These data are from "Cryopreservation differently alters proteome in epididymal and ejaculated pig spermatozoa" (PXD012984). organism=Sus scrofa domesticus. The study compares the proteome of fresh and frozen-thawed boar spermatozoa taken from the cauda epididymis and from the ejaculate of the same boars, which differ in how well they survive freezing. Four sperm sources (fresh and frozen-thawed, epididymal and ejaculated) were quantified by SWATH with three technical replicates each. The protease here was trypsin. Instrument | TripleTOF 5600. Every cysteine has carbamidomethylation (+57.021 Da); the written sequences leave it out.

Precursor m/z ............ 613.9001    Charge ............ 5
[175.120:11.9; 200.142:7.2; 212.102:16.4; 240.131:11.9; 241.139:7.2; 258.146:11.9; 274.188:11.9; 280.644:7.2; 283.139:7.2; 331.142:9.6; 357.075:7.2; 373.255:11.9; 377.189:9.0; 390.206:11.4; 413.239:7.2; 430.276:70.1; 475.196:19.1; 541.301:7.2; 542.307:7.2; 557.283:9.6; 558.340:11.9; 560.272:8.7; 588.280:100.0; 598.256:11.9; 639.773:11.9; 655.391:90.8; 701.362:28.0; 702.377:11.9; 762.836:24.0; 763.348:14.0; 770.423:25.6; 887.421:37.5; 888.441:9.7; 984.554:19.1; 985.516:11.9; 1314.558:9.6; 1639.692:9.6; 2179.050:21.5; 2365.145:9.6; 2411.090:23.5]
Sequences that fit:
1) KECGILADPNGPFRDCHNTLDPQGVVR | high, 99%
Modifications: only the fixed ones
Monoisotopic mass: 3064.4607 Da
Precursor error: +1.1 ppm
Bonds covered: 13 of 26
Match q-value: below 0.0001
Order taken from the database: K1-E2, C3-G4, A7-D8, P9-N18, T19-L20
Peak assignments: 175.120 -> y1, 274.188 -> y2, 373.255 -> y3, 430.276 -> y4, 558.340 -> y5, 655.391 -> y6, 770.423 -> y7, 984.554 -> y9, 2179.050 -> y19, 2365.145 -> y21, 258.146 -> b2, 475.196 -> b4, 588.280 -> b5, 701.362 -> b6, 887.421 -> b8, 2411.090 -> b21, 541.301 -> y5-17, 240.131 -> b2-18, 212.102 -> PN internal, 283.139 -> PQG internal, 331.142 -> CGI internal, 413.239 -> ILAD internal